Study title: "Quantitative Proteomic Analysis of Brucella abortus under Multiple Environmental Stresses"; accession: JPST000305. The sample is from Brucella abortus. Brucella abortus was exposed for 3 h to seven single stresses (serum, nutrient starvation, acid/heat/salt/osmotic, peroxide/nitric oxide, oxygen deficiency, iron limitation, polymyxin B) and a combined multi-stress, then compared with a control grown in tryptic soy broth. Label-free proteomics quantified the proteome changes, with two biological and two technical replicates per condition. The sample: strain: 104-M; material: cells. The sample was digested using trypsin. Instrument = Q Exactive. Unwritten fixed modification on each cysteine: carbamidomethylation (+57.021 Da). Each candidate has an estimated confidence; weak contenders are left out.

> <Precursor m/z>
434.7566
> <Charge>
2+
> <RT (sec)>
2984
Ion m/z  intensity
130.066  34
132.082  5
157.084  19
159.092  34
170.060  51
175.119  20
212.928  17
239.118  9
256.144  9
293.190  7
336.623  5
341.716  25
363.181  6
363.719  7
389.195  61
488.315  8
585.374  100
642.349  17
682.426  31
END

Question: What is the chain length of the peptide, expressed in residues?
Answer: Length: 7 residues.

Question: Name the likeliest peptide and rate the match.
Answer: WPPVLTR
Match probability: 0.99

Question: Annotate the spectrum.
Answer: 159.092 (immonium W), 175.119 (y1+), 256.144 (a2+), 293.190 (y5++), 341.716 (y6++), 363.181 (b3-H2O+), 488.315 (y4+), 585.374 (y5+), 682.426 (y6+)

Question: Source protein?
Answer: Hypothetical disulfide bond formation protein B (BruAb1_1630, Q57BN4), residues 70 to 76.

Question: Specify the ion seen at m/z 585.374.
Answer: m/z 585.374 corresponds to y5+, i.e. the last 5 residues (PVLTR), charge 1+.

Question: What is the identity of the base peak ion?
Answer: The peak at m/z 585.374 is y5+: the last 5 residues (PVLTR), charge 1+.